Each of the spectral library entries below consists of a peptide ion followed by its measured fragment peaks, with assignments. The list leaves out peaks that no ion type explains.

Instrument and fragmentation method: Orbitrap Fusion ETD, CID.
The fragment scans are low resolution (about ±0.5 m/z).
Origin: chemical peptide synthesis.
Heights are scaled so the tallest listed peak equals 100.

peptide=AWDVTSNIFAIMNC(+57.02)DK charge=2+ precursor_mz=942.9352
[373.14,9] b_3;
[422.18,6] y_3;
[472.24,6] b_4;
[536.22,29] y_4;
[667.28,100] y_5;
[668.24,12] y_5 iso1;
[780.32,37] y_6;
[781.32,7] y_6 iso1;
[851.35,42] y_7;
[852.34,16] y_7 iso1;
[869.40,6] b_8-H2O;
[870.37,15] b_8-NH3;
[887.38,27] b_8;
[888.42,7] b_8 iso1;
[933.75,10] precursor-H2O++;
[998.42,78] y_8;
[999.40,18] y_8 iso1;
[1017.41,9] b_9-NH3;
[1034.42,17] b_9;
[1088.54,9] b_10-NH3;
[1105.48,20] b_10;
[1111.49,16] y_9;
[1200.57,9] b_11-H2O;
[1201.49,16] b_11-NH3;
[1218.59,50] b_11;
[1219.54,14] b_11 iso1;
[1225.50,16] y_10;
[1312.55,27] y_11;
[1349.61,18] b_12;
[1413.60,32] y_12;
[1414.62,7] y_12 iso1;
[1627.74,7] y_14
Reliability: 99%

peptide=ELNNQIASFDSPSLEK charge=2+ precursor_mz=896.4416
[573.37,23] y_5;
[574.35,7] y_5 iso1;
[581.27,23] b_5-H2O;
[599.29,7] b_5;
[660.37,28] y_6;
[694.37,30] b_6-H2O;
[712.34,11] b_6;
[765.37,11] b_7-H2O;
[766.40,18] b_7-NH3;
[767.38,7] b_7-NH3 iso1;
[775.48,37] y_7 or y_14++;
[783.42,8] b_7;
[870.46,7] b_8;
[922.43,25] y_8;
[923.44,14] y_8 iso1;
[1009.44,69] y_9;
[1010.41,38] y_9 iso1;
[1062.45,6] y_10-H2O;
[1080.46,100] y_10;
[1081.39,58] y_10 iso1;
[1132.44,8] b_10;
[1133.49,6] b_10 iso1;
[1193.52,36] y_11;
[1194.52,24] y_11 iso1;
[1202.45,6] b_11-NH3;
[1219.46,6] b_11;
[1321.62,6] y_12
Reliability: 99%

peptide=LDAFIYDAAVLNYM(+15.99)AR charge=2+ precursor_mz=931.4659
[556.29,22] y_4;
[670.30,74] y_5;
[783.32,92] y_6;
[784.40,22] y_6 iso1;
[882.41,50] y_7;
[909.48,30] b_8;
[922.15,100] precursor-H2O++;
[953.45,24] y_8;
[980.43,31] b_9;
[1079.48,53] b_10;
[1139.52,27] y_10;
[1192.55,40] b_11;
[1302.55,47] y_11
Reliability: 99%